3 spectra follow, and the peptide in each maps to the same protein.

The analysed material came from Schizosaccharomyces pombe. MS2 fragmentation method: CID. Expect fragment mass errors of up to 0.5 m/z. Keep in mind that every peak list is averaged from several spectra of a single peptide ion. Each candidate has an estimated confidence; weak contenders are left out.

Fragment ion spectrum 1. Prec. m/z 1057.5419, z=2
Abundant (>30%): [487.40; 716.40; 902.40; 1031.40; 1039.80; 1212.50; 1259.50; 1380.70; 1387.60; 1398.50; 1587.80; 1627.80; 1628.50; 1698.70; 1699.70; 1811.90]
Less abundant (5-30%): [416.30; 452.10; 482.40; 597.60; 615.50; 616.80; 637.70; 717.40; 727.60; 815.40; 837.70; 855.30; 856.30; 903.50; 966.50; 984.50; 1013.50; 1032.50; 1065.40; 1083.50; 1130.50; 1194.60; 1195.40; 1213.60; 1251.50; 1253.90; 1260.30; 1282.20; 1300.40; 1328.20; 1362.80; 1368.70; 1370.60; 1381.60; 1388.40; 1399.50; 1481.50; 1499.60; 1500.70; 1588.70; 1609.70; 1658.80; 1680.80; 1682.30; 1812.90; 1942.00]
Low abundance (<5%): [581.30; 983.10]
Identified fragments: 416.30 y3 | 487.40 y4 | 615.50 y5 | 716.40 y6 | 815.40 y7 | 902.40 y8 | 1031.40 y9 | 1130.50 y10 | 1259.50 y11 | 1387.60 y12 | 1587.80 y14 | 1658.80 y15 | 855.30 b8 | 984.50 b9 | 1083.50 b10 | 1212.50 b11 | 1398.50 b13 | 1499.60 b14 | 1627.80 b15 | 1698.70 b16 | 1811.90 b17 | 1013.50 y9-18 | 966.50 b9-18 | 1065.40 b10-18 | 1194.60 b11-18 | 1380.70 b13-18 | 1609.70 b15-18 | 1680.80 b16-18 | 1942.00 b18-17 | 1370.60 y12-17 or a13 | 717.40 y6+i | 856.30 b8+i | 903.50 y8+i | 1032.50 y9+i | 1195.40 b11-18+i | 1213.60 b11+i | 1260.30 y11+i | 1388.40 y12+i | 1399.50 b13+i | 1588.70 y14+i | 1699.70 b16+i | 1812.90 b17+i
Putative IDs: {"IDQVASLQEVESVTQALFH": "near certain"}

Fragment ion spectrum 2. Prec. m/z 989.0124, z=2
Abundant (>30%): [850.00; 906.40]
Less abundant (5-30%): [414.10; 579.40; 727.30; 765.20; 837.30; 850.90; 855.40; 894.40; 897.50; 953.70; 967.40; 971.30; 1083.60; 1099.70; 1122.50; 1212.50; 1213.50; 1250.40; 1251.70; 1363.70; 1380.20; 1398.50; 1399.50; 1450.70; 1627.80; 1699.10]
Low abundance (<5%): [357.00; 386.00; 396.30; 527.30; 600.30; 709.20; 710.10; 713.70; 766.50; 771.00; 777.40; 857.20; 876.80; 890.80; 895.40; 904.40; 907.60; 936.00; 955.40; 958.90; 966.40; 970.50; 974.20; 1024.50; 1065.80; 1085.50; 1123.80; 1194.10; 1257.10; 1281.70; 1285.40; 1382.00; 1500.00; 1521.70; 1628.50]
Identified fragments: 579.40 y5 | 765.20 y7 | 894.40 y8 | 1122.50 y10 | 1363.70 y12 | 1450.70 y13 | 1521.70 y14 | 527.30 b5 | 727.30 b7 | 855.40 b8 | 1083.60 b10 | 1212.50 b11 | 1398.50 b13 | 1627.80 b15 | 709.20 b7-18 | 837.30 b8-18 | 966.40 b9-18 | 967.40 b9-17 | 1281.70 b12-18 | 710.10 b7-18+i | 895.40 y8+i | 1213.50 b11+i | 1399.50 b13+i
Putative IDs: {"IDQVASLQEVESVTQALF": "near certain"}

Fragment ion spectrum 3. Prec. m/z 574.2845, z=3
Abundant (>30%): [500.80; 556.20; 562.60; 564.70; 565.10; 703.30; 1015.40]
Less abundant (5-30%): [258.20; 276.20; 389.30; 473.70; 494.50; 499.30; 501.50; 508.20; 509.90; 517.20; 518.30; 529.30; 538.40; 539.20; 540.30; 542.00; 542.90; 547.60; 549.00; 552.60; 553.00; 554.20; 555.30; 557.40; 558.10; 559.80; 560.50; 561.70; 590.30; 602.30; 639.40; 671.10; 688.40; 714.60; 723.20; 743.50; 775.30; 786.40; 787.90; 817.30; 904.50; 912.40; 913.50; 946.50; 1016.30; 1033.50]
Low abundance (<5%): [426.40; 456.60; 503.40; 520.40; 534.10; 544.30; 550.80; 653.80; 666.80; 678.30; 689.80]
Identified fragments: 389.30 y3 | 688.40 y6 | 775.30 y7 | 904.50 y8 | 509.90 y9(2+) | 590.30 b5 | 703.30 b6 | 817.30 b7 | 946.50 b8 | 473.70 b8(2+) | 1033.50 b9 | 517.20 b9(2+) | 666.80 b12(2+) | 500.80 y9-18(2+) | 508.20 b9-18(2+) | 564.70 b10-18(2+) | 714.60 b13-18(2+) or y13-18(2+)
Putative IDs: {"FQQDALNESLGEIEK": "near certain"}

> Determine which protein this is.
ATP synthase subunit 4, mitochondrial (atp4, O94373).

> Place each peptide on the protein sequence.
IDQVASLQEVESVTQALF (143-160), IDQVASLQEVESVTQALFH (143-161), FQQDALNESLGEIEK (225-239).

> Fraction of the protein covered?
Together they cover 34 out of 244 residues (14%).